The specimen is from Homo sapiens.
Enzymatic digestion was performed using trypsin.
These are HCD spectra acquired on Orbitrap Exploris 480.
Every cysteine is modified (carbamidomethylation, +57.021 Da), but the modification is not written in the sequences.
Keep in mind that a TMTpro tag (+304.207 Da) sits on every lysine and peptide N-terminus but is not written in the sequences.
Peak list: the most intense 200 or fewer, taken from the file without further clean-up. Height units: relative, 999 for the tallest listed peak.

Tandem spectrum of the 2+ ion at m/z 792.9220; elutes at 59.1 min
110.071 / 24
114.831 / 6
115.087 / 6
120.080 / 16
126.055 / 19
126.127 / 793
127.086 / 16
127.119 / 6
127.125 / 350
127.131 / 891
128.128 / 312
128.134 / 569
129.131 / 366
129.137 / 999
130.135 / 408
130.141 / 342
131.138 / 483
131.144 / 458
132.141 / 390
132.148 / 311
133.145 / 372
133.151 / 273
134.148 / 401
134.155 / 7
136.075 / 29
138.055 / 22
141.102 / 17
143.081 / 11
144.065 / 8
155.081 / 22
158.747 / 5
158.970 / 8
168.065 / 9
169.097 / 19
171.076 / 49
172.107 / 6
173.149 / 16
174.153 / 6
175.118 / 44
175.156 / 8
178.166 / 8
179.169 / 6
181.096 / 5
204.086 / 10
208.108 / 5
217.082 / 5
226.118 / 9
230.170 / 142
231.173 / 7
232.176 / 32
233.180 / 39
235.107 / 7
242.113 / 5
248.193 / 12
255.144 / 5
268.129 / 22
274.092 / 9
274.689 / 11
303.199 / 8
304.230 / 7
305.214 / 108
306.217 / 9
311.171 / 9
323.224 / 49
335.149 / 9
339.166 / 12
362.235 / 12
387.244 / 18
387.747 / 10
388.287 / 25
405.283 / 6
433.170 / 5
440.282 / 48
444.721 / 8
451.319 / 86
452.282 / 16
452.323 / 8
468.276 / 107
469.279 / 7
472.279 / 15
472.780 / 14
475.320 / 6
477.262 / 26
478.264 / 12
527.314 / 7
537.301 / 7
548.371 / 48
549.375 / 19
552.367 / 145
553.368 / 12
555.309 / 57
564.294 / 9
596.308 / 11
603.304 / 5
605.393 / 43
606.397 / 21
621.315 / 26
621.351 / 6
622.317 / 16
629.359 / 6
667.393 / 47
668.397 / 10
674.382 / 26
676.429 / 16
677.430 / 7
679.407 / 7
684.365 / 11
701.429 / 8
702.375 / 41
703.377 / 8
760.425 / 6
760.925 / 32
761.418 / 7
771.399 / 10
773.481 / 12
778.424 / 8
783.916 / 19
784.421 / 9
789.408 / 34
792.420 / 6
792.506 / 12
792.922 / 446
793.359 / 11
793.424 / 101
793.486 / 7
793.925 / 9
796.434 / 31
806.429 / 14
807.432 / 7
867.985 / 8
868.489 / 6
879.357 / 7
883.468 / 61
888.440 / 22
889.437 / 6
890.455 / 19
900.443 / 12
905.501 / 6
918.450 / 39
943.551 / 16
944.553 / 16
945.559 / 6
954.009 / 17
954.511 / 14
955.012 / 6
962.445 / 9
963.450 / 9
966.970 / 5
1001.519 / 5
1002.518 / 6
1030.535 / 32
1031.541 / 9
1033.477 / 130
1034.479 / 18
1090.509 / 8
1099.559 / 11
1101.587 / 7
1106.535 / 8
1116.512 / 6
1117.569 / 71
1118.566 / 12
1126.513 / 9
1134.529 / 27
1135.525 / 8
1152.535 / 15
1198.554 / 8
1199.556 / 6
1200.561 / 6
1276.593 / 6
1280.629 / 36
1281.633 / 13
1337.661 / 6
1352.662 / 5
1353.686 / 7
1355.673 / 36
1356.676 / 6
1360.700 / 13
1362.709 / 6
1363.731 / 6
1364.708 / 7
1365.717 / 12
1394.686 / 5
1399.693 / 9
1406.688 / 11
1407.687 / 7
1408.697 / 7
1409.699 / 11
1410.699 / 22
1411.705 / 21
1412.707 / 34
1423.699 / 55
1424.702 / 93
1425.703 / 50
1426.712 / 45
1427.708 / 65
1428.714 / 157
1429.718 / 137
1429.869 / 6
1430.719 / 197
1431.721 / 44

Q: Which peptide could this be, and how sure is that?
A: YSFSEDTK (99%)

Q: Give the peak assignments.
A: 129.137 reporter ion | 127.131 reporter ion | 126.127 reporter ion | 128.134 reporter ion | 131.138 reporter ion | 131.144 reporter ion | 792.922 parent^2 | 130.135 reporter ion | 134.148 reporter ion | 132.141 reporter ion | 133.145 reporter ion | 129.131 reporter ion | 127.125 reporter ion | 130.141 reporter ion | 128.128 reporter ion | 132.148 reporter ion | 133.151 reporter ion | 552.367 y2 | 1033.477 b6 | 305.214 cleaved tag | 468.276 b1 | 793.424 parent^2 13C | 451.319 y1 | 1117.569 y7 | 883.468 y5 | 555.309 b2 | 440.282 a1 | 667.393 y3 | 702.375 b3 | 918.450 b5 | 789.408 b4 | 1030.535 y6 | 796.434 y4 | 136.075 immonium Y | 1134.529 b7 | 674.382 a3 | 783.916 parent-H2O^2 | 890.455 a5 | 1034.479 b6 13C | 120.080 immonium F | 553.368 y2 13C | 1118.566 y7 13C | 900.443 b5-H2O | 684.365 b3-H2O | 1099.559 y7-H2O | 668.397 y3 13C | 771.399 b4-H2O | 793.925 parent^2 13C2 | 306.217 cleaved tag 13C | 784.421 parent-H2O^2 13C | 1031.541 y6 13C | 452.323 y1 13C | 703.377 b3 13C | 1106.535 a7 | 778.424 y4-H2O | 1135.525 b7 13C | 537.301 b2-H2O | 469.279 b1 13C | 527.314 a2 | 761.418 a4 | 134.155 reporter ion | 127.119 reporter ion | 1116.512 b7-H2O

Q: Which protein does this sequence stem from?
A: Sorbin and SH3 domain-containing protein 1 (SORBS1, Q9BX66), residues 464 to 471.